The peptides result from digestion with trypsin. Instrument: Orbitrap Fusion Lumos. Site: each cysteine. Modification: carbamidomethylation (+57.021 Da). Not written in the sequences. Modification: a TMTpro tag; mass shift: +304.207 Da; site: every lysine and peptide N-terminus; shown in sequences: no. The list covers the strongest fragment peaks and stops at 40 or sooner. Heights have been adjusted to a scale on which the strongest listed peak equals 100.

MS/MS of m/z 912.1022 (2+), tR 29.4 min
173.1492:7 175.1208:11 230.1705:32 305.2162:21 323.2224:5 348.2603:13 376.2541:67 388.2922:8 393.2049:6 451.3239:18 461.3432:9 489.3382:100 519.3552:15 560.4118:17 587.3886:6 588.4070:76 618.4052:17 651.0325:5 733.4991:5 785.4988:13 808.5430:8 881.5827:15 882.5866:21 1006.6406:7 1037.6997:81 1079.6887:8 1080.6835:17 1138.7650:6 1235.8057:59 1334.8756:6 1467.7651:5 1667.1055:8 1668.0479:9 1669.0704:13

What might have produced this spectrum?
ALVPTPGKK
Est. probability: 0.99
Competing matches: -

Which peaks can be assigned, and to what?
451.3239 y1; 1037.6997 y4; 519.3552 y4^2+; 1235.8057 y6; 618.4052 y6^2+; 1334.8756 y7; 376.2541 b1; 489.3382 b2; 588.4070 b3; 348.2603 a1; 461.3432 a2; 560.4118 a3; 587.3886 PGK internal; 305.2162 tag ion

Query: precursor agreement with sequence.
The deviation from the calculated m/z of 912.1004 is +2.0 ppm.

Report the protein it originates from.
Nucleolin (Ncl, P09405), residues 117 to 125.